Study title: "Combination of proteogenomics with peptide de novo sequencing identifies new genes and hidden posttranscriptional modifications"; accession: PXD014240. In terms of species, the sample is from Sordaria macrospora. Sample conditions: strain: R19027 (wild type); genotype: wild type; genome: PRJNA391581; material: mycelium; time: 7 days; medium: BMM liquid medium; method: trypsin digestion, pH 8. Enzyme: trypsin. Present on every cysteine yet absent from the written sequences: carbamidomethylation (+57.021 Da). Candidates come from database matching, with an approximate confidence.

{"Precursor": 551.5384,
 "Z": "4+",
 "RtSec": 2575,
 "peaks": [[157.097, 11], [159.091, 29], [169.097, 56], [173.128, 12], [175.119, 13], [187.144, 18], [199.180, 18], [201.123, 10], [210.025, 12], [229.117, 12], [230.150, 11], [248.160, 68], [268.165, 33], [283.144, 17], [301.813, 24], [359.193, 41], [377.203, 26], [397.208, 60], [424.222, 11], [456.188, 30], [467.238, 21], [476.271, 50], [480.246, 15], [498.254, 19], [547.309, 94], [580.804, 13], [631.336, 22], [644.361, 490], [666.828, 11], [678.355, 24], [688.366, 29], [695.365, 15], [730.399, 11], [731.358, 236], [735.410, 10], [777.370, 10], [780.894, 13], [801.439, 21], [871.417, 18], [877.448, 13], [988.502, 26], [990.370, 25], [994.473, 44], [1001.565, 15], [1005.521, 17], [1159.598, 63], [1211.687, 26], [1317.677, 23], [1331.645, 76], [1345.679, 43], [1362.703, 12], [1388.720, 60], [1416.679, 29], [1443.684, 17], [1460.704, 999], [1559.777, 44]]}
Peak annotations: 159.09 = Imm-W, 169.10 = internal PA, 201.12 = internal VE-CO, 229.12 = internal VE, 230.15 = y2-H2O+, 248.16 = y2+, 268.17 = internal VPA, 283.14 = a2+, 359.19 = y3-H2O+, 377.20 = y3+, 397.21 = internal PAVE, 456.19 = internal PGWD, 467.24 = b3+, 476.27 = y4+, 498.25 = internal PAVET, 547.31 = y5+, 644.36 = y6+, 988.50 = b8-NH3+, 1005.52 = b8+, 1159.60 = b10+, 1317.68 = a11+, 1345.68 = b11+, 1443.68 = b12-NH3+, 1460.70 = b12+, 1559.78 = b13+
Potential peptides:
1) YFRPSRPTPGWDVPAVETK (prob. 0.99)
Modified residues: none
Molecular formula: C102H151N27O28
Explained intensity: 73%
Protein match: holo-[acyl-carrier-protein] synthase (SMACR_01272, A0A8S8ZWA4)
Residues: 244-262
Taxon: Sordaria macrospora
Observed mass: 2202.124 Da